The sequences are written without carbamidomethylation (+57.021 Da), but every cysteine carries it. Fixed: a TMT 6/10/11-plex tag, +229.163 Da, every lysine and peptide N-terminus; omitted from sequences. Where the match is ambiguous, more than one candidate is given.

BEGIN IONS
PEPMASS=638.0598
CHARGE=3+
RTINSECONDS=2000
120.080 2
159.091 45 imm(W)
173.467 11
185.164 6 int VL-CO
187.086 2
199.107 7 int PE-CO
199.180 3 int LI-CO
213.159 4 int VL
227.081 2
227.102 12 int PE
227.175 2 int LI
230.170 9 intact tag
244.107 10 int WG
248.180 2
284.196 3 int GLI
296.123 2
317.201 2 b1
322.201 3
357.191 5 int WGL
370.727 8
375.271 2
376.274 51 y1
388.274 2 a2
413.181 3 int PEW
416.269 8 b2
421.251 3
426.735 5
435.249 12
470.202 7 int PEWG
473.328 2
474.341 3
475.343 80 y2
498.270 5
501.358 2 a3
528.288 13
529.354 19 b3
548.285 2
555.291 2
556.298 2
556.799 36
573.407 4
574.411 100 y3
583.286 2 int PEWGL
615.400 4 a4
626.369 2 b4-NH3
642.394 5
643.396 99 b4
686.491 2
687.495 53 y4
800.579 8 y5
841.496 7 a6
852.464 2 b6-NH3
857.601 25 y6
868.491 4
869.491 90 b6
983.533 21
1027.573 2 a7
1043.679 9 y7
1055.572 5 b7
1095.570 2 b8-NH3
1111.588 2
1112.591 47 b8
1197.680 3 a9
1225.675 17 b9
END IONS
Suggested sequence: SVLNPEWGLIVVK (99%)
Formula: C85[13C]8H152N18[15N]2O22
Intensity explained: 83%
Bonds covered: 11 of 12
Protein match: Alpha N-terminal protein methyltransferase 1 (CTHT_0027750, G0S781)
Position in protein: 163-175
Measured neutral mass: 1911.158 Da
Residues whose order the peaks leave open: P5-E6

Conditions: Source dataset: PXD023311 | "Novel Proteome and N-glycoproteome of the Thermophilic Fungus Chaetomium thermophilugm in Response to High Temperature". Taxonomy: Thermochaetoides thermophila. Sample conditions: strain: CGMCC 3.17990; material: mycelium; medium: CCM medium; time: 3 days growth; temperature: 30, 50 and 55 °C mixed in one TMT set; fraction: 3. The proteins had been digested by trypsin. Fragmentation was carried out by HCD, with Q Exactive Plus as the instrument.